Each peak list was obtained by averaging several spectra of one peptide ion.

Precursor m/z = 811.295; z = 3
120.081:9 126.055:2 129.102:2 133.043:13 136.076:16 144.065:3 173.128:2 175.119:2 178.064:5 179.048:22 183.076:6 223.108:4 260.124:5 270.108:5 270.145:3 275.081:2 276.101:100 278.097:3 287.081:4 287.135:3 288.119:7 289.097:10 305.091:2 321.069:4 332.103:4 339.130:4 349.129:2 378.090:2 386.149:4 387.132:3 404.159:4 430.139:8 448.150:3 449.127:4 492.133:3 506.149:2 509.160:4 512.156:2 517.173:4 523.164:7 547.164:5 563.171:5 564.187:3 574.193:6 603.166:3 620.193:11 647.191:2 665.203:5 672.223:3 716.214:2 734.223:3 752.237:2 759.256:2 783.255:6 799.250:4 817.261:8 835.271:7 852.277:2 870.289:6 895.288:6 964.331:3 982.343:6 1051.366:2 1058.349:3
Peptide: [Acetyl]-TGSC[Carbamidomethyl]C[Carbamidomethyl]GSTFSSLSYGGGC[Carbamidomethyl]C[Carbamidomethyl]QPC[Carbamidomethyl]
Estimated probability: 0.99
Runners-up: -
Modifications: acetylation on the N-terminus, carbamidomethylation on C4, carbamidomethylation on C5, carbamidomethylation on C18, carbamidomethylation on C19 and carbamidomethylation on C22 | Calculated monoisotopic mass: 2430.8643 Da | Backbone bonds with an ion: 11 of 21 | Residues whose order the peaks leave open: G2-S3, C5-G6, T8-S13, G15-C18
Ion assignments:
120.081 9 Imm-F
126.055 2 unknown
129.102 2 unknown
133.043 13 Imm-C(cam)
136.076 16 Imm-Y
144.065 3 b1
173.128 2 unknown
175.119 2 unknown
178.064 5 unknown
179.048 22 y1
183.076 6 b2-H2O
223.108 4 unknown
260.124 5 a3
270.108 5 b3-H2O
270.145 3 unknown
275.081 2 internal GGC[Carbamidomethyl]
276.101 100 y2
278.097 3 unknown
287.081 4 internal GSC[Carbamidomethyl]-H2O
287.135 3 unknown
288.119 7 b3
289.097 10 internal C[Carbamidomethyl]Q
305.091 2 internal GSC[Carbamidomethyl]
321.069 4 internal C[Carbamidomethyl]C[Carbamidomethyl]
332.103 4 internal GGGC[Carbamidomethyl]
339.130 4 unknown
349.129 2 unknown
378.090 2 internal C[Carbamidomethyl]C[Carbamidomethyl]G
386.149 4 y3-H2O
387.132 3 y3-NH3
404.159 4 y3
430.139 8 b4-H2O
448.150 3 b4
449.127 4 internal C[Carbamidomethyl]C[Carbamidomethyl]Q
492.133 3 unknown
506.149 2 internal GC[Carbamidomethyl]C[Carbamidomethyl]Q
509.160 4 unknown
512.156 2 unknown
517.173 4 unknown
523.164 7 unknown
547.164 5 y4-NH3
563.171 5 unknown
564.187 3 y4
574.193 6 unknown
603.166 3 unknown
620.193 11 unknown
647.191 2 b6-H2O
665.203 5 b6
672.223 3 unknown
716.214 2 unknown
734.223 3 b7-H2O
752.237 2 b7
759.256 2 unknown
783.255 6 unknown
799.250 4 unknown
817.261 8 unknown
835.271 7 b8-H2O
852.277 2 unknown
870.289 6 unknown
895.288 6 y8
964.331 3 unknown
982.343 6 b9-H2O
1051.366 2 unknown
1058.349 3 y9

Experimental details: Sample: Homo sapiens. The peptide ions were fragmented by HCD.